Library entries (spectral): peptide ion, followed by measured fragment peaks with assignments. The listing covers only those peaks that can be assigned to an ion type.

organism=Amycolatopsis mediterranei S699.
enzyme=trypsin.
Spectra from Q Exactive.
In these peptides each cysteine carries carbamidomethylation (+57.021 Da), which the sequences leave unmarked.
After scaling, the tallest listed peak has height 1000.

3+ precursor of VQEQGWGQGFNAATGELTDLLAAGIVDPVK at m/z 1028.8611
• 228.133/270 <b2>
• 343.231/1000 <y3>
• 357.176/128 <b3>
• 458.262/610 <y4>
• 485.233/100 <b4>
• 557.329/164 <y5>
• 727.435/973 <y7>
• 728.323/153 <b6>
• 798.473/594 <y8>
• 869.501/909 <y9>
• 913.409/102 <b8>
• 982.593/663 <y10>
• 1095.686/98 <y11>
• 1210.681/278 <y12>
• 1302.565/132 <b12>
• 1311.729/162 <y13>
Certainty: 0.99

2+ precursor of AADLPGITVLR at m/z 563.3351
• 86.097/259 <imm(L/I)>
• 115.087/94 <a2>
• 143.081/154 <b2>
• 155.081/28 <PG internal>
• 175.119/77 <y1>
• 201.123/76 <TV internal>
• 258.108/702 <b3>
• 300.154/25 <ADL internal>
• 343.198/95 <a4>
• 371.189/16 <b4>
• 378.241/140 <y7++>
• 488.316/49 <y4>
• 658.422/122 <y6>
• 755.476/1000 <y7>
• 983.581/60 <y9>
Certainty: 0.99

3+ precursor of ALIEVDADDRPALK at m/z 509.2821
• 129.102/248 <y1-H2O>
• 130.086/146 <y1-NH3>
• 147.113/218 <y1>
• 157.133/1000 <a2>
• 185.128/441 <b2>
• 215.139/329 <IE-CO internal>
• 243.133/476 <IE internal>
• 350.210/104 <y6++>
• 443.242/138 <y8++>
• 500.757/193 <y9++>
• 550.289/372 <y10++>
• 584.387/129 <y5>
• 605.806/235 <y11-H2O++>
• 614.811/279 <y11++>
• 671.356/226 <y12++>
• 699.415/209 <y6>
• 814.444/165 <y7>
• 885.477/213 <y8>
• 1000.504/439 <y9>
• 1099.574/247 <y10>
Certainty: 0.90